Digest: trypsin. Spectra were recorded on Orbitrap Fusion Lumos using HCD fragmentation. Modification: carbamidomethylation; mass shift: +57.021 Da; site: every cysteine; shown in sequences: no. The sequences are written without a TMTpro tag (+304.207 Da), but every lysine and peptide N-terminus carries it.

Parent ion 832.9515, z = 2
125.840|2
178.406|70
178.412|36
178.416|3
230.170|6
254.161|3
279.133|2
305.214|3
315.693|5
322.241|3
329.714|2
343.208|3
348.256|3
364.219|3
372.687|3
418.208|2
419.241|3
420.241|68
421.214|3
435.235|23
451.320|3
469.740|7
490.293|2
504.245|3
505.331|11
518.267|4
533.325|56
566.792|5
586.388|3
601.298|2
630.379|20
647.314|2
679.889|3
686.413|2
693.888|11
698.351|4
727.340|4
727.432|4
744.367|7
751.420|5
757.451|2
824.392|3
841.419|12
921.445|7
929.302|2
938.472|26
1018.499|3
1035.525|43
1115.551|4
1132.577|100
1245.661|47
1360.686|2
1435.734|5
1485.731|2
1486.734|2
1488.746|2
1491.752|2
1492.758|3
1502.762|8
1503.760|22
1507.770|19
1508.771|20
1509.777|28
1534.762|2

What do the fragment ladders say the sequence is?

Given a precursor m/z of 832.9515 and a charge of 2+, the neutral mass equals 1663.888 Da.

We read the y series from the C-terminus, starting from water plus a proton (19.018):
y2 279.133: +260.115 = a gap (could be L/I + M(+15.99), or P + Y, in either order)
y3 435.235: +156.102 = R
y5 647.314: +212.079 = a gap (could be D + P, in either order)
y6 744.367: +97.053 = P
y7 841.419: +97.052 = P
y8 938.472: +97.053 = P
y9 1035.525: +97.053 = P
y10 1132.577: +97.052 = P
y11 1245.661: +113.084 = L/I
From the final y ion to the whole peptide (MH+): 419.23 = D with the terminal +304.21

Beginning at a proton (1.007), read the b ions from the N-terminus:
b1 420.241: +419.234 = D with the terminal +304.21
b2 533.325: +113.084 = L/I
b3 630.379: +97.054 = P
b4 727.432: +97.053 = P

Result: DLPPPPP[212.079 Da]R[260.115 Da], incomplete where a mass is shown. Read L as L or I.

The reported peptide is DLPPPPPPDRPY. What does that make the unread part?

PD weighs 212.080, for the gap of 212.079.
PY weighs 260.116, for the gap of 260.115.
Peptide mass: 1663.889 Da (calculated).

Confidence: 99%
Annotation: y_10 = 1132.577, b_1 = 420.241, b_2 = 533.325, y_11 = 1245.661, y_9 = 1035.525, y_8 = 938.472, y_3 = 435.235, b_3 = 630.379, y_7 = 841.419, b_10++ = 693.888, a_2 = 505.331, y_6 = 744.367, y_8-NH3 = 921.445, y_8++ = 469.740, y_10++ = 566.792, y_9++ = 518.267, y_6-NH3 = 727.340, y_10-NH3 = 1115.551, b_4 = 727.432, tag ion = 305.214, y_7-NH3 = 824.392, y_7++ = 421.214, y_6++ = 372.687, internal PPPPD = 504.245, y_9-NH3 = 1018.499, internal RP = 254.161, y_2 = 279.133, y_5 = 647.314, internal PPPPPD = 601.298, y_3-NH3 = 418.208